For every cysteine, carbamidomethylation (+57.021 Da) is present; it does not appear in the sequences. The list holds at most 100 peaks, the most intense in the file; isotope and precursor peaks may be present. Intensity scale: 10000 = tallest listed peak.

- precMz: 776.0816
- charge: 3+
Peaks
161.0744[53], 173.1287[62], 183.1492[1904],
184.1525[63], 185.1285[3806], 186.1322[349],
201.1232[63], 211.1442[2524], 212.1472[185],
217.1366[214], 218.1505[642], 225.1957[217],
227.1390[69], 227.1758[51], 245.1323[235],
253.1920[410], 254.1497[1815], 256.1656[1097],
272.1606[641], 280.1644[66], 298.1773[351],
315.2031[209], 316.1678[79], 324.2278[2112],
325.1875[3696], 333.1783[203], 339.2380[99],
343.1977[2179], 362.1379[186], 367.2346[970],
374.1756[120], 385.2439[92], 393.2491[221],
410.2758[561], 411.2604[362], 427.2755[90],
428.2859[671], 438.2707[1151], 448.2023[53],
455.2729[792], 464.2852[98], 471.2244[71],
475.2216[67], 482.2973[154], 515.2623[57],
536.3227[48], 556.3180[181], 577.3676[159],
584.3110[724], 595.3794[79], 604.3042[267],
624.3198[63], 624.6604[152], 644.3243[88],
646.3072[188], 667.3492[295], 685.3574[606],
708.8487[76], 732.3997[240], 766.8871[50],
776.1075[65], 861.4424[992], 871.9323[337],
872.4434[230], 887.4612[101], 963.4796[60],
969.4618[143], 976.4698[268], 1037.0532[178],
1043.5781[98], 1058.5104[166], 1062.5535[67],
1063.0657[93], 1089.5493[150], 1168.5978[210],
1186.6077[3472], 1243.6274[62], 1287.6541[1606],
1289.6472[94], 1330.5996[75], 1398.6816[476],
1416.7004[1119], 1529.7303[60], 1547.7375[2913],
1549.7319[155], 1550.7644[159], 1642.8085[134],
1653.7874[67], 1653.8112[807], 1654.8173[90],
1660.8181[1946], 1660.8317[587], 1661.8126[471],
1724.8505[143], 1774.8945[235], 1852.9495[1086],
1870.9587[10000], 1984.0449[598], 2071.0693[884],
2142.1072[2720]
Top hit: AIASLPIIMETPIDEKRDDAK
Certainty: high, 99%
Error: -0.9 ppm
Matched intensity: 85%
Bond coverage: 18 of 20
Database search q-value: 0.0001
From protein: Probable endonuclease 4 (nfo, A0A060HHG5)
Protein positions: 257-277
Taxon: Nitrososphaera viennensis
Ion assignments: LP-CO internal 183.1492; LP-CO internal 13C 184.1525; b2 185.1285; b2 13C 186.1322; y2-NH3 201.1232; LP internal 211.1442; LP internal 13C 212.1472; IM-CO internal 217.1366; y2 218.1505; II internal 227.1758; IM internal 245.1323; IAS-H2O internal 254.1497; b3 256.1656; IAS internal 272.1606; SLP-H2O internal 280.1644; SLP internal 298.1773; a4 315.2031; LPI internal 324.2278; b4-H2O 325.1875; y3 333.1783; b4 343.1977; MET internal 362.1379; IME internal 374.1756; IASL internal 385.2439; SLPI internal 411.2604; b5-H2O 438.2707; y4 448.2023; IMET internal 475.2216; PIIME internal 584.3110; y5 604.3042; y11++ 644.3243; PIIMET internal 685.3574; y12++ 708.8487; y6 732.3997; y7 861.4424; y15++ 887.4612; y8 976.4698; y19-H2O++ 1062.5535; y9 1089.5493; y10-H2O 1168.5978; y10 1186.6077; y11 1287.6541; y12-H2O 1398.6816; y12 1416.7004; y13-H2O 1529.7303; y13 1547.7375; y14-H2O 1642.8085; y14 1660.8181; y14 13C 1661.8126; y16-H2O 1852.9495; y16 1870.9587; y17 1984.0449; y18 2071.0693; y19 2142.1072

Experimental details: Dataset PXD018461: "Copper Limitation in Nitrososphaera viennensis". Material from Nitrososphaera viennensis EN76 was analysed. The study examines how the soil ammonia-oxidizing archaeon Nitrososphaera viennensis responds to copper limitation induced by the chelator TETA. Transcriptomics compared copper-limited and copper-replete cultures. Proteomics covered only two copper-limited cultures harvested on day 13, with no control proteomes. Recorded for this sample: strain: EN76; material: cells; treatment: copper limitation (TETA chelator); time: 13 days; extract: TRIzol protein extract. The proteins underwent trypsin digestion. The mass spectrometer used for acquisition was Q Exactive Plus. Processing: isotope clusters collapsed and converted to charge 1; other peaks left as measured.